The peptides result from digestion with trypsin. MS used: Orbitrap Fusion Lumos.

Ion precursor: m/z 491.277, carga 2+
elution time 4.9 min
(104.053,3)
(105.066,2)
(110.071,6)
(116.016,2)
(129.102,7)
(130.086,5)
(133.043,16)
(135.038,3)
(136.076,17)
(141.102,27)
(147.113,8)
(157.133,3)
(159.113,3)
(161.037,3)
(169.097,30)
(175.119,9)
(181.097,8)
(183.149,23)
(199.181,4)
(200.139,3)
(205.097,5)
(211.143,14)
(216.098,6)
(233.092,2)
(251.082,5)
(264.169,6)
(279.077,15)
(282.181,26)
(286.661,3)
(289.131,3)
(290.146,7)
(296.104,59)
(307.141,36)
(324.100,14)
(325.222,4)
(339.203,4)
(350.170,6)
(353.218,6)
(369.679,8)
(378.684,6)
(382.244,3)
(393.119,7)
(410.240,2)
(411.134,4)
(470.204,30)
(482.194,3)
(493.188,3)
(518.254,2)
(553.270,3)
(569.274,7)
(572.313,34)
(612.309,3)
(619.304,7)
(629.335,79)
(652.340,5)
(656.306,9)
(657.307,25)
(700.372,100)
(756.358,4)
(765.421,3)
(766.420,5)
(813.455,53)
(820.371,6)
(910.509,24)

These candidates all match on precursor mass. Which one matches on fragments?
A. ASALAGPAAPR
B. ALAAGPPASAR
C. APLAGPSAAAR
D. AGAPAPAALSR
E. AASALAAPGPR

The answer is C. How many b and y ions match? 2 for A, 2 for B, 11 for C, 2 for D and 2 for E.

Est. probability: 0.99
Peak labels: 175.119 [y1], 572.313 [y6], 286.661 [y6^2], 629.335 [y7], 700.372 [y8], 813.455 [y9], 910.509 [y10], 169.097 [b2], 282.181 [b3], 353.218 [b4], 410.240 [b5], 612.309 [y7-NH3], 264.169 [b3-H2O], 141.102 [a2], 325.222 [a4], 382.244 [a5], 183.149 [internal-PL-CO], 211.143 [internal-PL], 339.203 [internal-PLAG]